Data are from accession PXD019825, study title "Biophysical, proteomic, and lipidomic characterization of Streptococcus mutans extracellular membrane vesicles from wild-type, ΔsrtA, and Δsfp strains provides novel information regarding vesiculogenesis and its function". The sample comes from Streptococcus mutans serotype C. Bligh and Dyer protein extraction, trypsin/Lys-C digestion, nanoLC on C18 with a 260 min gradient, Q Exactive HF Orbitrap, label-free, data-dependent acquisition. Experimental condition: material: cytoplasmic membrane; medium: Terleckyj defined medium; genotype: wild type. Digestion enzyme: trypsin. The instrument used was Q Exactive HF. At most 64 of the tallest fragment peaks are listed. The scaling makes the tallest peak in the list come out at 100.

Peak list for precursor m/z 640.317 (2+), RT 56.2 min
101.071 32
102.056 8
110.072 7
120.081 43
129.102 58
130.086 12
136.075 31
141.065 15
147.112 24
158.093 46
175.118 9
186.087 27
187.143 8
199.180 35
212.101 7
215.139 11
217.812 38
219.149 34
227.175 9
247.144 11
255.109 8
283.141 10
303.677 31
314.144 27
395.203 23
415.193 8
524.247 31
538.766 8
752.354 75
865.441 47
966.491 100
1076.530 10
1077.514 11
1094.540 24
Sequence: NAQTLLN(deam)EYGR (0.98)
PTMs: deamidation on N7 | Backbone bonds with an ion: 7 of 10 | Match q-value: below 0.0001 | From protein: Pyruvate kinase (pyk, A0AAX1K3G1) | Protein positions: 362-372 | Observed mass: 1278.619 Da | Order taken from the database: N1-A2, L6-N7, Y9-G10
Fragment matches: immonium Q at 101.07, immonium E at 102.06, immonium Y at 136.08, a2 at 158.09, y1 at 175.12, b2 at 186.09, internal TL-CO at 187.14, internal LL-CO at 199.18, internal TL at 215.14, internal LL at 227.18, b3 at 314.14, y3 at 395.20, b4 at 415.19, y4 at 524.25, y9-H2O++ at 538.77, y6 at 752.35, y7 at 865.44, y8 at 966.49, y9-H2O at 1076.53, y9-NH3 at 1077.51, y9 at 1094.54